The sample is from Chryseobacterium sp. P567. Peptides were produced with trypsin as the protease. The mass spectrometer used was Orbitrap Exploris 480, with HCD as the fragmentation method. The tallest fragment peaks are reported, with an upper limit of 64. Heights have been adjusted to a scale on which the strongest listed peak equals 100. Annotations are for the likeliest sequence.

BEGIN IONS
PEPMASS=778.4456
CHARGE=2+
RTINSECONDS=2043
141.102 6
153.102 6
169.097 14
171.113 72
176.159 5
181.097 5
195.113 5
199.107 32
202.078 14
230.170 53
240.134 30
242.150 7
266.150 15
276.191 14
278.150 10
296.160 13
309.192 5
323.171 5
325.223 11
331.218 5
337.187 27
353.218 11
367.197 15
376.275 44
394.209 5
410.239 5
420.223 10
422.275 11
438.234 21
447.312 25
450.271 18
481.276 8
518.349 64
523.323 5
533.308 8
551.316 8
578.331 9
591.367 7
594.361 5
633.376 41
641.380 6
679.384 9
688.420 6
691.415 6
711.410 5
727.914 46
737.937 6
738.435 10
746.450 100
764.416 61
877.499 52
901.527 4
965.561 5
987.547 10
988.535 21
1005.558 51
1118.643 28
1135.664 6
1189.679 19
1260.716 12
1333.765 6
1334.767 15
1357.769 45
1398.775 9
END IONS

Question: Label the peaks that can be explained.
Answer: 376.275 is y1 | 447.312 is y2 | 518.349 is y3 | 633.376 is y4 | 764.416 is y5 | 877.499 is y6 | 1005.558 is y7 | 1118.643 is y8 | 1189.679 is y9 | 1260.716 is y10 | 1357.769 is y11 | 727.914 is y12^2 | 199.107 is b2 | 296.160 is b3 | 367.197 is b4 | 438.234 is b5 | 551.316 is b6 | 987.547 is y7-18 | 988.535 is y7-17 | 181.097 is b2-18 | 278.150 is b3-18 | 420.223 is b5-18 | 533.308 is b6-18 | 171.113 is a2 | 410.239 is a5 | 523.323 is a6 | 141.102 is internal PA-28 | 169.097 is internal PA | 195.113 is internal PP | 240.134 is internal PAA | 242.150 is internal IQ | 266.150 is internal PPA | 337.187 is internal PPAA | 353.218 is internal PAAI | 450.271 is internal PPAAI | 481.276 is internal PAAIQ | 578.331 is internal PPAAIQ | 594.361 is internal PAAIQL | 230.170 is intact tag

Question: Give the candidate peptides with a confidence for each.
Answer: TPPAAIQLMDAAK[+229.1629] 90%

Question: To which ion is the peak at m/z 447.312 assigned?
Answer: For m/z 447.312, the assignment is y2: the last 2 residues (AK), charge 1+.